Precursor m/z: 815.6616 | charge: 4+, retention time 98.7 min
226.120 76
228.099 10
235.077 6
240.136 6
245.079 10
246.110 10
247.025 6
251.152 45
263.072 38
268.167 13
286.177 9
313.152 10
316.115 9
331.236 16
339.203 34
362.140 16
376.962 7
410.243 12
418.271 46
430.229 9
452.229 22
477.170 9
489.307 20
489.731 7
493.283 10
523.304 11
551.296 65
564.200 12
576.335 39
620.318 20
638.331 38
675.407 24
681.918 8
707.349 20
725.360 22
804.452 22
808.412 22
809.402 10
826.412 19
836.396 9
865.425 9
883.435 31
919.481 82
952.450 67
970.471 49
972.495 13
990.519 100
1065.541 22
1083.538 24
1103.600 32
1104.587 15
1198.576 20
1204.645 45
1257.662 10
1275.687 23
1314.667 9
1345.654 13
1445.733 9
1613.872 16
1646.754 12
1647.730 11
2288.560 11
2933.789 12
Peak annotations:
y3 +LAK: 331.24
y4 +S: 418.27
y5 +A: 489.31
y6 +S: 576.34
y7 +V: 675.41
y8 +E: 804.45
y9 +D: 919.48
y10 +A: 990.52
y11 +L: 1103.60
y12 +T: 1204.65
y13 +A: 1275.69
y16 +PQL: 1613.87
b2 +HL: 251.15
b4 +SN: 452.23
b5 +V: 551.30
b6 +S: 638.33
b7 +S: 725.36
b8 +T: 826.41
b9 +G: 883.44
b10 +S: 970.47
b11 +I: 1083.54
b12 +D: 1198.58
b16: 1646.75
b6-H2O: 620.32
b7-H2O: 707.35
b9-H2O: 865.43
b10-H2O: 952.45
b11-H2O: 1065.54
a5: 523.30
internal PQ: 226.12
internal STG-H2O: 228.10
internal DM[+15.9949]-CO: 235.08
internal DE: 245.08
internal STG: 246.11
internal DM[+15.9949]: 263.07
internal LAT-H2O: 268.17
internal LAT: 286.18
internal SPQ: 313.15
internal ADE: 316.12
internal PQL: 339.20
internal DM[+15.9949]V: 362.14
internal PQLA: 410.24
internal DM[+15.9949]VD: 477.17
ID: HLSNVSSTGSIDM[+15.9949]VDSPQLATLADEVSASLAK (0.99)
Mods: oxidation on M13
Protein: Microtubule-associated protein tau (MAPT, P10636)
Residues the ladder does not order: H1-L2, S3-N4, M13-S16, P17-L19, L30-K32

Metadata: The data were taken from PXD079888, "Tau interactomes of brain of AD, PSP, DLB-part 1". Sampled organism(s): Homo sapiens. Sample conditions: material: postmortem brain; clinical group: progressive supranuclear palsy; treatment: pull-down with T18 anti-misfolded tau antibody. Proteins were digested with trypsin. The fragmentation method was HCD, and the measurements were made on Q Exactive.